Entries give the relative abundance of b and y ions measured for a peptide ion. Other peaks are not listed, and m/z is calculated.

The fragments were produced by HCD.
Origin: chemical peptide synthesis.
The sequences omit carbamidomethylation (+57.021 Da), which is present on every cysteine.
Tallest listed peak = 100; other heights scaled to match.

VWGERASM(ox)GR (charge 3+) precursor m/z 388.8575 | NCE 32
> 175.1190:11 y1
> 232.1404:8 y2
> 286.1550:6 b2
> 343.1765:6 b3
> 347.1767:6 y6^2+
> 440.2087:100 y8^2+
> 466.2079:3 y4
> 533.2484:69 y9^2+
> 537.2449:6 y5

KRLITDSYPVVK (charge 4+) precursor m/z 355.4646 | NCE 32
> 147.1128:77 y1
> 221.6548:52 y4^2+
> 246.1812:100 y2
> 285.2033:8 b2
> 306.7132:7 b5^2+
> 345.2496:36 y3
> 364.2267:21 b6^2+
> 398.2874:8 b3
> 407.7427:12 b7^2+
> 442.3024:81 y4
> 511.3715:16 b4
> 612.4191:23 b5
> 727.4461:30 b6
> 814.4781:14 b7

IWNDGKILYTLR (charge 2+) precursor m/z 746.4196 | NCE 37
> 175.1190:41 y1
> 288.2030:11 y2
> 300.1707:37 b2
> 389.2507:23 y3
> 453.7922:2 y7^2+
> 482.3029:6 y8^2+
> 539.8164:5 y9^2+
> 552.3140:46 y4
> 586.2620:2 b5
> 596.8379:14 y10^2+
> 665.3981:91 y5
> 689.8775:12 y11^2+
> 714.3569:5 b6
> 778.4822:100 y6
> 827.4410:4 b7
> 906.5771:17 y7
> 963.5986:84 y8
> 1078.6255:45 y9
> 1192.6685:92 y10
> 1204.6361:7 b10
> 1378.7478:8 y11

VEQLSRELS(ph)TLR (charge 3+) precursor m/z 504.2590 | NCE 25
> 175.1190:5 y1
> 229.1183:54 b2
> 288.2030:2 y2
> 357.1768:11 b3
> 389.2507:3 y3
> 421.7220:3 b7^2+
> 470.2609:2 b4
> 477.7420:3 y7^2+
> 521.2581:28 y8^2+
> 556.2491:5 y4
> 577.8001:41 y9^2+
> 641.8294:100 y10^2+
> 706.3507:55 y11^2+
> 842.4366:2 b7